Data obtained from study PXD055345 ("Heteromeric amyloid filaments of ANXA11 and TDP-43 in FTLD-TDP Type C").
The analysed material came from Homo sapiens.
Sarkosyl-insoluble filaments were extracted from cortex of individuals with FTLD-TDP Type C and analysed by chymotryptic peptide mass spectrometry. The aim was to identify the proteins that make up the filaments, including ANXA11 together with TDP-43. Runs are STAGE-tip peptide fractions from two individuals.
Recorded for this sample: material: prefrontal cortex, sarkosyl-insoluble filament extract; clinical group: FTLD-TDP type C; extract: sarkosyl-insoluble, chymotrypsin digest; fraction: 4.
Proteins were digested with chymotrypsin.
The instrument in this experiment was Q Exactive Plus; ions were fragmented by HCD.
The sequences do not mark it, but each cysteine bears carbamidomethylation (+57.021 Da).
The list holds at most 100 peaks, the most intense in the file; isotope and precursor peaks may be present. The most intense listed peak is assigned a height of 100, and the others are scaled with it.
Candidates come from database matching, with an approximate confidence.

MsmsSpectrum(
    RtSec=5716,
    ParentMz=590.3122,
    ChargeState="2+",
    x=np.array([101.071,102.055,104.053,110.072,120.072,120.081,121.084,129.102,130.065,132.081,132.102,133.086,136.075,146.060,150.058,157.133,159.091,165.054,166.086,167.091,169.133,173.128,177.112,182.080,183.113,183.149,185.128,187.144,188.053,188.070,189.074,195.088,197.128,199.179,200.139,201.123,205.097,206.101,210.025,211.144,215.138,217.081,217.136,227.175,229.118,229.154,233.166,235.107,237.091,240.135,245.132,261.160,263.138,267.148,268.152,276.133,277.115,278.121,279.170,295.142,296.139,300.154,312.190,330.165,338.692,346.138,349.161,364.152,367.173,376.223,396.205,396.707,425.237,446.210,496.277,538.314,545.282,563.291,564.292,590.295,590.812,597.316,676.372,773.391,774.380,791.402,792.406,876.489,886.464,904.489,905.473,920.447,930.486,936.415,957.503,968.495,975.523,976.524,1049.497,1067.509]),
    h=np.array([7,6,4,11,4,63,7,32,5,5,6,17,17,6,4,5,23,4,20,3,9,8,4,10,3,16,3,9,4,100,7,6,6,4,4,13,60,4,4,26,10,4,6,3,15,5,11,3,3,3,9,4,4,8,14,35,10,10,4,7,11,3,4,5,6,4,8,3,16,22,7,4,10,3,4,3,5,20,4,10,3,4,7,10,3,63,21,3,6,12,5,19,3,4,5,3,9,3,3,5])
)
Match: GHTAPVLDIAW, almost certain
Modifications: none | Precursor error: +1.2 ppm | Share of listed intensity explained: 35% | Species: Homo sapiens | Residues the ladder does not order: G1-H2, P5-V6
Ions assigned:
205.097 → y1
276.133 → y2
195.088 → b2
296.139 → b3
367.173 → b4
563.291 → b6
676.372 → b7
338.692 → b7++
791.402 → b8
396.205 → b8++
904.489 → b9
975.523 → b10
349.161 → b4-H2O
446.210 → b5-H2O
545.282 → b6-H2O
773.391 → b8-H2O
957.503 → b10-H2O
876.489 → a9
300.154 → int(DIA)
425.237 → int(PVLD)
110.072 → imm(H)
159.091 → imm(W)
206.101 → y1 13C
396.707 → b8++ 13C
564.292 → b6 13C
792.406 → b8 13C
976.524 → b10 13C